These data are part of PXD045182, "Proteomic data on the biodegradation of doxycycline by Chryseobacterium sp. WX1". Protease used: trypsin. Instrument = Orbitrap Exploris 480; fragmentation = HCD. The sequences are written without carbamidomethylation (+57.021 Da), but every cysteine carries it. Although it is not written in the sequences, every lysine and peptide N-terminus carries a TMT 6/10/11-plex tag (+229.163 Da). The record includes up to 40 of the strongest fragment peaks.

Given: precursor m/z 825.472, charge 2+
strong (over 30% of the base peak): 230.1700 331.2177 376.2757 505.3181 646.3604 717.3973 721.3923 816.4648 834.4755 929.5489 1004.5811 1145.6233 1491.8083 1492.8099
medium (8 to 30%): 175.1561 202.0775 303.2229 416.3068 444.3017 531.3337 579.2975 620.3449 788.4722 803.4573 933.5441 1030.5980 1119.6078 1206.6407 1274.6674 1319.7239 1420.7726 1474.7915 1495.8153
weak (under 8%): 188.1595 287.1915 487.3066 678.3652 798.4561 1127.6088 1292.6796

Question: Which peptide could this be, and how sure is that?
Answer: TLSDAVLTDEK
Chance of being right: 99%

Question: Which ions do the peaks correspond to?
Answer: 230.1700 (tag ion), 303.2229 (a1), 331.2177 (b1), 376.2757 (y1), 416.3068 (a2), 444.3017 (b2), 487.3066 (y2-H2O), 505.3181 (y2), 531.3337 (b3), 620.3449 (y3), 646.3604 (b4), 717.3973 (b5), 721.3923 (y4), 788.4722 (a6), 798.4561 (b6-H2O), 816.4648 (b6), 834.4755 (y5), 929.5489 (b7), 933.5441 (y6), 1004.5811 (y7), 1030.5980 (b8), 1119.6078 (y8), 1127.6088 (b9-H2O), 1145.6233 (b9), 1206.6407 (y9), 1274.6674 (b10), 1319.7239 (y10)

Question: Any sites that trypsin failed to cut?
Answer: Count: 0.

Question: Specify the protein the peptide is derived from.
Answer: TonB-dependent receptor (AOB46_05725, A0A0N1KSH4, Chryseobacterium indologenes), residues 61 to 71 (other genes whose proteins hold it: 1).